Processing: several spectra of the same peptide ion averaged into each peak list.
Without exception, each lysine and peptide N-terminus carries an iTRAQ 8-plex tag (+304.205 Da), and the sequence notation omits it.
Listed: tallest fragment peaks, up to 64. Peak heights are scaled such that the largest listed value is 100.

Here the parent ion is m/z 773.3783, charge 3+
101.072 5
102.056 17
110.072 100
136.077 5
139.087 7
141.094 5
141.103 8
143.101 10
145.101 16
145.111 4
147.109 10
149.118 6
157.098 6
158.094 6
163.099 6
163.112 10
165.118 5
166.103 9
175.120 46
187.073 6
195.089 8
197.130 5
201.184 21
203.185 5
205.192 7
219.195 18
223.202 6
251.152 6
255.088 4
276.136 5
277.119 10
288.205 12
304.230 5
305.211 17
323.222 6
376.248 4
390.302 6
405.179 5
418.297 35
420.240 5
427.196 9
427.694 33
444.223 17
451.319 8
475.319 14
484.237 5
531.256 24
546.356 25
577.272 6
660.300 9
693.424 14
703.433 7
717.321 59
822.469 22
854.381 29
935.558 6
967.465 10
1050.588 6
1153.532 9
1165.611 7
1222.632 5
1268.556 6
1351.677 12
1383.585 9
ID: IGAFEIDDGELHGESPGDR, 0.99
PTMs: only the fixed ones; Bonds covered: 16 of 18; Protein: Uncharacterized protein YebV (yebV, P64503); Protein's organism: Escherichia coli; Order not fixed by the main ion series: P16-D18
Ions assigned:
110.072: H immonium
717.321: y7
175.120: y1
418.297: b1
427.694: y8++
854.381: y8
546.356: b3
531.256: y5
822.469: b5
102.056: E immonium
305.211: whole tag
444.223: y4
475.319: b2
693.424: b4
1351.677: b10
967.465: y9
277.119: internal FE
1153.532: y11
1383.585: y13
660.300: y6
427.196: y4-NH3
195.089: internal HG
1165.611: b8
251.152: internal LH
158.094: y1-NH3
390.302: a1
1050.588: b7
577.272: y11++
187.073: internal GE
935.558: b6
1268.556: y12
276.136: internal GAF
484.237: y9++
1222.632: b9
405.179: internal GAFE

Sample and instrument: Material from Escherichia coli was analysed. Ions fragmented via HCD.